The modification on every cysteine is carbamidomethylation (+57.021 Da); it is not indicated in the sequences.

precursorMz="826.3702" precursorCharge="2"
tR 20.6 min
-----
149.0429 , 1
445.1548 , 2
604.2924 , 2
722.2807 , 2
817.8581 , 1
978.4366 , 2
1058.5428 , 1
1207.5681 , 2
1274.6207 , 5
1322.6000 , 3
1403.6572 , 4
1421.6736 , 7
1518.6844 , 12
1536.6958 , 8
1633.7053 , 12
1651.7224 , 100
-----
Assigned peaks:
m/z 445.15: b4
m/z 604.29: y10^2
m/z 722.28: y6
m/z 817.86: prec-17^2
m/z 978.44: y8
m/z 1058.54: b9
m/z 1207.57: y10
m/z 1274.62: b11
m/z 1322.60: y11
m/z 1403.66: b12
m/z 1421.67: y12
m/z 1518.68: b13
m/z 1536.70: y13
m/z 1651.72: prec
Proposed sequence: DDVDTKKQKTDEDD (confidence 99%)
Modifications: none
Chemical formula: C65H106N18O32
Calculated mass: 1650.7221 Da
Bond coverage: 10 of 13
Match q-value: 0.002
Protein: Prothymosin alpha (PTMA, P06454)
Residues: 98-111
Precursor neutral mass: 1650.726 Da
Stretches of unproven order: T5-K6, K7-Q8, T10-D11

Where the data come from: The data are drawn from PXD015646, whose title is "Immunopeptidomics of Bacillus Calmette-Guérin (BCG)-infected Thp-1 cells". Recorded for this sample: organism: Homo sapiens infected with Mycobacterium bovis BCG; strain: THP-1; material: macrophage-like cells (PMA-differentiated); treatment: infection with BCG-GFP; extract: HLA class I-bound peptides (W6/32 immunoprecipitation); fraction: pooled odd HPLC fractions. The samples were not digested with a protease. The instrument used was Orbitrap Fusion Lumos.